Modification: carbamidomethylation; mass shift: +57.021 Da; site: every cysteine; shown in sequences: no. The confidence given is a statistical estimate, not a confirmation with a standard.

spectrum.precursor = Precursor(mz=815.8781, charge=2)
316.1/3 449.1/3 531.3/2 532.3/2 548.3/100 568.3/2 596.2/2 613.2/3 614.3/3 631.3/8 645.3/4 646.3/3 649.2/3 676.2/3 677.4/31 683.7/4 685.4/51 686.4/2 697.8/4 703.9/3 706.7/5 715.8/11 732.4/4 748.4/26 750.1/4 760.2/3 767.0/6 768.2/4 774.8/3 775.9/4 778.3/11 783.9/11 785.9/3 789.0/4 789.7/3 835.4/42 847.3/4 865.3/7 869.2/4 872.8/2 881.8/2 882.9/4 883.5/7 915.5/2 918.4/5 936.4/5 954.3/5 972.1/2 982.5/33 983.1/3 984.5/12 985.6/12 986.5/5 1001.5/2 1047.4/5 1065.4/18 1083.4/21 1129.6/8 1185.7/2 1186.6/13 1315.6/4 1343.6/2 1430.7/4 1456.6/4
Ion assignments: y4 (548.3), y5 +E (677.4), y6 +A (748.4), y7 +S (835.4), y8 +F (982.5), y9 +M[+15.9949] (1129.6), y10 +G (1186.6), y12 +DE (1430.7), y12++ (715.8), b3 +SID (316.1), b6 +EGM[+15.9949] (649.2), b8 +FS (883.5), b9 +A (954.3), b10 +E (1083.4), b12 +PY (1343.6), b13 +L (1456.6), y4-NH3 (531.3), b6-H2O (631.3), b7-H2O (778.3), b8-H2O (865.3), b9-H2O (936.4), b10-H2O (1065.4)
Peptide: SIDEGM[+15.9949]FSAEPYLR
Assignment confidence: very high, 99%
Modifications: oxidation on M6
Molecular formula: C71H107N17O25S
Monoisotopic mass: 1629.7345 Da
Mass error: +4.4 ppm
Intensity explained: 63%
Bonds covered: 11 of 13
Precursor neutral mass: 1629.742 Da
Order not fixed by the main ion series: S1-I2, P11-Y12

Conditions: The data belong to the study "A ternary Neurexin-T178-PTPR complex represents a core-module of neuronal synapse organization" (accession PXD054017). The study covers Mus musculus and Rattus norvegicus. Sample conditions: material: brain membrane fraction; treatment: affinity purification with anti-CAC1E; method: Orbitrap Elite, CID top10. Proteins were digested with trypsin. Peptide fragmentation: CID. The fragment scans are low resolution (about ±0.5 m/z).